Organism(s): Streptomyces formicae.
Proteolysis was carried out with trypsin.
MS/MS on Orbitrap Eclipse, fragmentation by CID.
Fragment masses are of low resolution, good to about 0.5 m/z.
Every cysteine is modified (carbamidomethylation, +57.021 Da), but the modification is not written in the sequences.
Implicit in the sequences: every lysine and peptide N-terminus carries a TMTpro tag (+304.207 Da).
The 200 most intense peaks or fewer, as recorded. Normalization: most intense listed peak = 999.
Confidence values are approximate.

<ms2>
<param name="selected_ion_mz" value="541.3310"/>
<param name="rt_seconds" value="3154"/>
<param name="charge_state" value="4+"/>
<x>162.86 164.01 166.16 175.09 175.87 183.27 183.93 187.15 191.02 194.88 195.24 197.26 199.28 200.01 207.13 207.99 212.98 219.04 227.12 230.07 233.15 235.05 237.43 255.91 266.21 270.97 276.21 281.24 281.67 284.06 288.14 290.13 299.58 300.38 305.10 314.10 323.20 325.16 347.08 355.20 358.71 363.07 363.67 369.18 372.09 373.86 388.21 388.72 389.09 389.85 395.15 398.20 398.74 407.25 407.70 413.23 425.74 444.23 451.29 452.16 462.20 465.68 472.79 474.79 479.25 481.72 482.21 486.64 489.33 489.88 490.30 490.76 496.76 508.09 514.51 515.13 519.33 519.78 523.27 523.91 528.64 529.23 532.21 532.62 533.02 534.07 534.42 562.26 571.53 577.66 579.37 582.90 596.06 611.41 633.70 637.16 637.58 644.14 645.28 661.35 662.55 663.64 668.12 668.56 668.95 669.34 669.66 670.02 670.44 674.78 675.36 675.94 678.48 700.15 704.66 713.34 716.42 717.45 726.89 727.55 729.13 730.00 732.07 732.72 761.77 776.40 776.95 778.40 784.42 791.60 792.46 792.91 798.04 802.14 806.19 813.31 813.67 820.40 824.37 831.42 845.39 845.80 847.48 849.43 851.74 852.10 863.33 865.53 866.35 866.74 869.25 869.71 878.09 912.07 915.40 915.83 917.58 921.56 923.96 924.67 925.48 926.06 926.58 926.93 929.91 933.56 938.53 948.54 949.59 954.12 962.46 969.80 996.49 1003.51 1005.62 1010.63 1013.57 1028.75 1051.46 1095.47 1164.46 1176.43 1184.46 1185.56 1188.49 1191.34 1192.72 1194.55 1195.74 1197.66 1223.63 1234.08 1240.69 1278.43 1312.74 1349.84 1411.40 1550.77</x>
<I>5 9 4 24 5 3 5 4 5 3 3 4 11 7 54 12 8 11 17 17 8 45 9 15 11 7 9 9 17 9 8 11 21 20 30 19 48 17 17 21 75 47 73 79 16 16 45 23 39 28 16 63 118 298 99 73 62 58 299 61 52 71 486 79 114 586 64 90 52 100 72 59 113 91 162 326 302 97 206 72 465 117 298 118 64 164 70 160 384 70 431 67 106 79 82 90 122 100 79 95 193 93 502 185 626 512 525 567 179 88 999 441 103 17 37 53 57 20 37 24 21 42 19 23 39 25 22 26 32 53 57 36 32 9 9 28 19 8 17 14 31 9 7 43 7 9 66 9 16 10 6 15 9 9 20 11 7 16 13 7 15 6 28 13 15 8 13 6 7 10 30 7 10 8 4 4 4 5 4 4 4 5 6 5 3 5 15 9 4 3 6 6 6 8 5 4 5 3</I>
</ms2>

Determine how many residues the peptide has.
The peptide is 10 residues long.

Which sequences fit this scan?
KIQWGQPHQK [confident]

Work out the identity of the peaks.
- 407.25: y4^2
- 451.29: y1
- 452.16: y1 M+1
- 489.88: b3^2
- 528.64: b8^3
- 562.26: y2-NH3
- 571.53: b9^3
- 579.37: y2
- 582.90: b4^2
- 611.41: b5^2
- 675.36: b6^2
- 713.34: y9^2
- 716.42: y3
- 717.45: y3 M+1
- 792.46: b8^2

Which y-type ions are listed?
y1, y2, y3, y4 and y9.

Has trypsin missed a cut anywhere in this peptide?
1 skipped, after K1.

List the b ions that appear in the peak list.
b3, b4, b5, b6, b8 and b9.

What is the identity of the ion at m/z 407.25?
The ion y4^2 gives the peak at m/z 407.25; it corresponds to the last 4 residues (PHQK), charge 2+.